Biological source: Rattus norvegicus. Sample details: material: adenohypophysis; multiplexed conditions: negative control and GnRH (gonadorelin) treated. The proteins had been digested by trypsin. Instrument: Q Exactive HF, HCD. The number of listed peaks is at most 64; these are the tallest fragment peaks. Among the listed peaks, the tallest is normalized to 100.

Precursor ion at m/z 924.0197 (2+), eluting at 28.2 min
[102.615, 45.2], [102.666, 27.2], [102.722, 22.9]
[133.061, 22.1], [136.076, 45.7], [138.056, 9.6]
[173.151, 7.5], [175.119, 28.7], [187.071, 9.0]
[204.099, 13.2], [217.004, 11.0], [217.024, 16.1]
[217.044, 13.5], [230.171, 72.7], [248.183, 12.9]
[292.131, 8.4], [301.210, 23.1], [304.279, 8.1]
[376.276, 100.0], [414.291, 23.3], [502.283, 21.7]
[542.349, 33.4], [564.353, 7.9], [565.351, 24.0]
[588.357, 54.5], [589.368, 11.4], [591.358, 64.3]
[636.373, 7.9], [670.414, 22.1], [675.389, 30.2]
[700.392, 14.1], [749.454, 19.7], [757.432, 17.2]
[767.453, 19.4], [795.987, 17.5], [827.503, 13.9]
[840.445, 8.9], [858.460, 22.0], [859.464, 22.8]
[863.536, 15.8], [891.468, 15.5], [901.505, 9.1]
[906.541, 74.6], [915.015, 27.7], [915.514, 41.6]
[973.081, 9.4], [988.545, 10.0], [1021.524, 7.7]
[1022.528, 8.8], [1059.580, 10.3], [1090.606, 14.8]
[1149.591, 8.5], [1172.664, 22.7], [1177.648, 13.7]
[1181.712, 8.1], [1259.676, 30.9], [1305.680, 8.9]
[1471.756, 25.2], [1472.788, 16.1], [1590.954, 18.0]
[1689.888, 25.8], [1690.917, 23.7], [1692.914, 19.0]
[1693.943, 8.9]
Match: (+229.16)-ALQQSGSSALSPDK(+229.16)
Posterior probability: 99%
Formula: C73[13C]8H137N19[15N]2O27; Monoisotopic mass: 1846.0202 Da; Mass error: +2.5 ppm; Matched intensity: 41%; Backbone bonds with an ion: 11 of 13; Measured neutral mass: 1846.025 Da; Residues the ladder does not order: G6-S7, P12-D13
Marked peaks:
[102.615, 45.2] unknown, [102.666, 27.2] unknown, [102.722, 22.9] unknown
[133.061, 22.1] unknown, [136.076, 45.7] unknown, [138.056, 9.6] unknown
[173.151, 7.5] unknown, [175.119, 28.7] unknown, [187.071, 9.0] unknown
[204.099, 13.2] unknown, [217.004, 11.0] unknown, [217.024, 16.1] unknown
[217.044, 13.5] unknown, [230.171, 72.7] intact tag, [248.183, 12.9] unknown
[292.131, 8.4] unknown, [301.210, 23.1] b1, [304.279, 8.1] unknown
[376.276, 100.0] y1, [414.291, 23.3] b2, [502.283, 21.7] unknown
[542.349, 33.4] b3, [564.353, 7.9] unknown, [565.351, 24.0] unknown
[588.357, 54.5] y3, [589.368, 11.4] unknown, [591.358, 64.3] unknown
[636.373, 7.9] unknown, [670.414, 22.1] b4, [675.389, 30.2] y4
[700.392, 14.1] unknown, [749.454, 19.7] unknown, [757.432, 17.2] b5
[767.453, 19.4] unknown, [795.987, 17.5] unknown, [827.503, 13.9] unknown
[840.445, 8.9] unknown, [858.460, 22.0] unknown, [859.464, 22.8] unknown
[863.536, 15.8] unknown, [891.468, 15.5] unknown, [901.505, 9.1] b7
[906.541, 74.6] unknown, [915.015, 27.7] parent-18(2+), [915.514, 41.6] parent-17(2+)
[973.081, 9.4] unknown, [988.545, 10.0] b8, [1021.524, 7.7] unknown
[1022.528, 8.8] unknown, [1059.580, 10.3] b9, [1090.606, 14.8] y9
[1149.591, 8.5] unknown, [1172.664, 22.7] b10, [1177.648, 13.7] y10
[1181.712, 8.1] unknown, [1259.676, 30.9] b11, [1305.680, 8.9] y11
[1471.756, 25.2] b13, [1472.788, 16.1] unknown, [1590.954, 18.0] unknown
[1689.888, 25.8] unknown, [1690.917, 23.7] unknown, [1692.914, 19.0] unknown
[1693.943, 8.9] unknown